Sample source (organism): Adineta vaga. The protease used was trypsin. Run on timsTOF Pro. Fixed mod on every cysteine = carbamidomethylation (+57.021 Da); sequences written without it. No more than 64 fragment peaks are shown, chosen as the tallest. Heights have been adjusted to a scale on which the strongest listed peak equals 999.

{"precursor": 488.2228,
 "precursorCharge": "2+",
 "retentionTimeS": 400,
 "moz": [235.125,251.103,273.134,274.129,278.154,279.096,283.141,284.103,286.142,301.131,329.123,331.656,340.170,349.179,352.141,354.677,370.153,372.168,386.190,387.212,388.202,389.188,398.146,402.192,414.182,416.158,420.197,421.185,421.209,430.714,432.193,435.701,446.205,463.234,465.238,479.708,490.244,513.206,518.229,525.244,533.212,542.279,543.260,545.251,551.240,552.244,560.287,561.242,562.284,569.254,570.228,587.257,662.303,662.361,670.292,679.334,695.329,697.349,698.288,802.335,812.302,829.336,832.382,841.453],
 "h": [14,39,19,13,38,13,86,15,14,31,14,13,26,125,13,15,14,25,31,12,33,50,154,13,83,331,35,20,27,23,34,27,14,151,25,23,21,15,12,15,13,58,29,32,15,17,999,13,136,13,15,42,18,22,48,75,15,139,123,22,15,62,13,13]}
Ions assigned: y2 (278.154), y4 (463.234), y5 (560.287), y6 (697.349), y6++ (349.179), y7++ (430.714), b2 (279.096), b3 (416.158), b4 (513.206), b5 (570.228), b6 (698.288), b7 (829.336), y3-H2O (388.202), y3-NH3 (389.188), y4-NH3 (446.205), y5-NH3 (543.260), b3-H2O (398.146), b7-NH3 (812.302), a2 (251.103), a6 (670.292), precursor-NH3++ (479.708), YH-CO internal (273.134), PGQ internal (283.141), YH internal (301.131), PGQM internal (414.182), HPGQ internal (420.197)
Sequence: DYHPGQMK
P(correct): 0.99
Elemental formula: C42H62N12O13S; Backbone bonds with an ion: 7 of 7; Measured neutral mass: 974.431 Da; Residues the ladder does not order: none